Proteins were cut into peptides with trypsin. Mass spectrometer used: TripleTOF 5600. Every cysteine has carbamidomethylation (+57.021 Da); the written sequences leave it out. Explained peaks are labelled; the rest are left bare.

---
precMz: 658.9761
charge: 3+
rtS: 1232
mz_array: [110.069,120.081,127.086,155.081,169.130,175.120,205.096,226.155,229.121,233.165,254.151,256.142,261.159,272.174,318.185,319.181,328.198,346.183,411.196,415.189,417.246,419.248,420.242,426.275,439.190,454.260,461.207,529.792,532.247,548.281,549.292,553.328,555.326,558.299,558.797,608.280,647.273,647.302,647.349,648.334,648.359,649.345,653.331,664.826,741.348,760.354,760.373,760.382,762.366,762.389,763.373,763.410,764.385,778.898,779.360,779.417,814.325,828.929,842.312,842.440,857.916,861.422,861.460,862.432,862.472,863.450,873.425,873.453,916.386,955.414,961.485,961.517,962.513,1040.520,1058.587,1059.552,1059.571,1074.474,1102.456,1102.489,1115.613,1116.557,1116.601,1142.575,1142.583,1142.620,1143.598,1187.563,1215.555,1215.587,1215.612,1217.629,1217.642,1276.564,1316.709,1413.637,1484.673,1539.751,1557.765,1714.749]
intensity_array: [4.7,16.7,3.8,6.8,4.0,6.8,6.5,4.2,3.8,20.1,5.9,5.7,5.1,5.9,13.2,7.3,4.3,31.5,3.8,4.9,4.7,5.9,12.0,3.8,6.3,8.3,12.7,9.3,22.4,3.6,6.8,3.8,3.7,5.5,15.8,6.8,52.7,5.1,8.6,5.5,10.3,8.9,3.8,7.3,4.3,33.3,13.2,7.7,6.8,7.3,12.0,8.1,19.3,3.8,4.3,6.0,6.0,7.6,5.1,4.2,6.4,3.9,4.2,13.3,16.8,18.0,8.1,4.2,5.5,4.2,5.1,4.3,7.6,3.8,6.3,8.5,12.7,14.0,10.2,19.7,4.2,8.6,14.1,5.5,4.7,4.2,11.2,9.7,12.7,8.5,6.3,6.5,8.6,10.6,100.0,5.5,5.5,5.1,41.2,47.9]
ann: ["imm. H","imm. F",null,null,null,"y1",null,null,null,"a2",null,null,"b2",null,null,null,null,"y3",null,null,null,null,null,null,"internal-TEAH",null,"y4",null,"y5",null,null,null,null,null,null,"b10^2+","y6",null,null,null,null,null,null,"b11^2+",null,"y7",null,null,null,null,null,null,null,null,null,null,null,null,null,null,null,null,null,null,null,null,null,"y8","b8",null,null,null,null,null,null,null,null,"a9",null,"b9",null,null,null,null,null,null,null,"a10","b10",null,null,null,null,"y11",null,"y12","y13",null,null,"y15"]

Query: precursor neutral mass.
Mass (neutral) 1973.906 Da, computed as (m/z − 1.00728) × 3.

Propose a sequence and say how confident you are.
FITEAHGCWLIDADGNR
Assignment confidence: very strong